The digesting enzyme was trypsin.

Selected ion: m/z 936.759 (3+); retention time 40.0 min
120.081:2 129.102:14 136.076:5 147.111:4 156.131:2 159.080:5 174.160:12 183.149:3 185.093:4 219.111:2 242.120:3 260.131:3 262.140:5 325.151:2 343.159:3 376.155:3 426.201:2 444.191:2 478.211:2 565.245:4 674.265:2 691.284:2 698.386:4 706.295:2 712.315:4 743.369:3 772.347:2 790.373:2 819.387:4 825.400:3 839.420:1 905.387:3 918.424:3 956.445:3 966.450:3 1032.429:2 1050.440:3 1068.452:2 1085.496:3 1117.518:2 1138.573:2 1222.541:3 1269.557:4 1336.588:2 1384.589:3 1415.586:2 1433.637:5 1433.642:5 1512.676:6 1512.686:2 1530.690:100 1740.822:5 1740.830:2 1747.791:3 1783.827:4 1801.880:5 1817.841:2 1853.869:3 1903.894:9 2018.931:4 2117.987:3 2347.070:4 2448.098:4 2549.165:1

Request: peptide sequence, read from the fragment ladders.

The precursor's neutral mass is 2807.255 Da, given m/z 936.759 and charge 3+.

y ladder, read from the C-terminal end, beginning with water plus a proton (19.018):
y1 147.111: +128.093 = K
y2 262.140: +115.029 = D
y4 478.211: +216.071 = a gap, perhaps D + T, or E + S
y5 565.245: +87.034 = S
y6 712.315: +147.070 = F
y7 825.400: +113.085 = L/I
y8 956.445: +131.045 = M
y9 1085.496: +129.051 = E
y10 1222.541: +137.045 = H
y11 1336.588: +114.047 = N
y12 1433.637: +97.049 = P
y13 1530.690: +97.053 = P
y15 1740.830: +210.140 = a gap, perhaps L/I + P
y16 1903.894: +163.064 = Y
y17 2018.931: +115.037 = D
y18 2117.987: +99.056 = V
y20 2347.070: +229.083 = a gap, perhaps D + N
y21 2448.098: +101.028 = T
y22 2549.165: +101.067 = T
The gap from the last y ion to the whole peptide (MH+) is 259.10, which corresponds to a gap, perhaps C + R, or M + Q

b series | from N-terminus | start H+ (1.007):
b ion 691.284: +690.277 = a gap, left open
b ion 905.387: +214.103 = a gap, perhaps D + V
b ion 1068.452: +163.065 = Y

Reading, N- to C-terminus: [gap 259.10]TT[gap 229.083]VDY[gap 210.140]PPNHEMLFS[gap 216.071]DK (unresolved stretches are given as masses). Any L could be I.

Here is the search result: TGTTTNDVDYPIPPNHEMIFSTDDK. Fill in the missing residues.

The gap of 259.10 is TGT, calculated 259.117.
The gap of 229.083 is ND, calculated 229.070.
The gap of 210.140 is PI, calculated 210.137.
The gap of 216.071 is TD, calculated 216.075.
The peptide's calculated mass is 2807.260 Da.

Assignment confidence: confident
Interpreted peaks: 120.081 = imm. F | 129.102 = y1-18 | 136.076 = imm. Y | 147.111 = y1 | 262.140 = y2 | 343.159 = b4-18 | 478.211 = y4 | 565.245 = y5 | 674.265 = b7-17 | 691.284 = b7 | 706.295 = int(PPNHEM) | 712.315 = y6 | 772.347 = b8-18 | 825.400 = y7 | 905.387 = b9 | 956.445 = y8 | 1050.440 = b10-18 | 1068.452 = b10 | 1085.496 = y9 | 1222.541 = y10 | 1336.588 = y11 | 1433.637 = y12 | 1512.676 = y13-18 | 1530.690 = y13 | 1740.830 = y15 | 1903.894 = y16 | 2018.931 = y17 | 2117.987 = y18 | 2347.070 = y20 | 2448.098 = y21 | 2549.165 = y22